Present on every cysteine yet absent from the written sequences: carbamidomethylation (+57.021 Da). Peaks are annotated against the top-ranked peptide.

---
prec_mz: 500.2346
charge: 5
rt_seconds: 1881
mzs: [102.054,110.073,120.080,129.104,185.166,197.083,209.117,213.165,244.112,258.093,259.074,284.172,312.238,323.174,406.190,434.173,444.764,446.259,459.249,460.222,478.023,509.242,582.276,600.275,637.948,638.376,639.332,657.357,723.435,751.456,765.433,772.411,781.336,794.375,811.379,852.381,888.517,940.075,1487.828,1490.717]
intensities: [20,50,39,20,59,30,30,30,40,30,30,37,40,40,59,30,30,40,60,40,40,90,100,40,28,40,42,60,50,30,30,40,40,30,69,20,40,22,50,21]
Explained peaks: y2 +HK = 284.172, y6 = 811.379, y6²⁺ = 406.190, y11 = 1490.717, y12²⁺ +P = 794.375, b2 +VL = 213.165, b3 +V = 312.238, b4 +M[Oxidation] = 459.249, y1-H2O = 129.104, y4-NH3 = 582.276, a2 = 185.166, E immonium = 102.054, H immonium = 110.073
Peptide: VLVM[Oxidation]EGAGHPCYLDKPDEWHK
How sure: 90%
Other possibilities: -
Mods: oxidation on M4; Theoretical neutral mass: 2496.1566 Da; Share of listed intensity explained: 36%; Backbone bonds with an ion: 7 of 20

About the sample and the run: Proteins were subjected to digestion with trypsin.